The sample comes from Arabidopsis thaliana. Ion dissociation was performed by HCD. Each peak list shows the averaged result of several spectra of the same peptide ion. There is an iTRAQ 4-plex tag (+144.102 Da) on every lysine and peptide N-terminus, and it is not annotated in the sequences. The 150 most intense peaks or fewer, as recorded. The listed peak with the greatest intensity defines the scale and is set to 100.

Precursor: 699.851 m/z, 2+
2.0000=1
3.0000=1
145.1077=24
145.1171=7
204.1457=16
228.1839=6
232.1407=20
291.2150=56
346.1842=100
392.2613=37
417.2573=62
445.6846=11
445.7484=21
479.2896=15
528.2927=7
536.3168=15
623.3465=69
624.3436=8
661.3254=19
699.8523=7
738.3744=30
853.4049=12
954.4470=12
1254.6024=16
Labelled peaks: tag ion (145.1077) | a1 (204.1457) | b1 (232.1407) | y1 (291.2150) | b3 (346.1842) | y2 (392.2613) | y3 (479.2896) | b5-H2O (528.2927) | y4 (536.3168) | y5 (623.3465) | y5 13C (624.3436) | b6 (661.3254) | prec(2+) (699.8523) | y6 (738.3744) | y7 (853.4049) | y8 (954.4470)
Likeliest peptide: SGGVTDDSGSTK
Chance of being right: 0.99
Chemical formula: C50[13C]6H95N15[15N]2O24 | Theoretical neutral mass: 1397.6878 Da | Explained intensity: 78% | Cleavages seen: 10 of 11 | Protein match: Fasciclin-like arabinogalactan protein 9 (FLA9, Q9ZWA8) | Protein positions: 203-214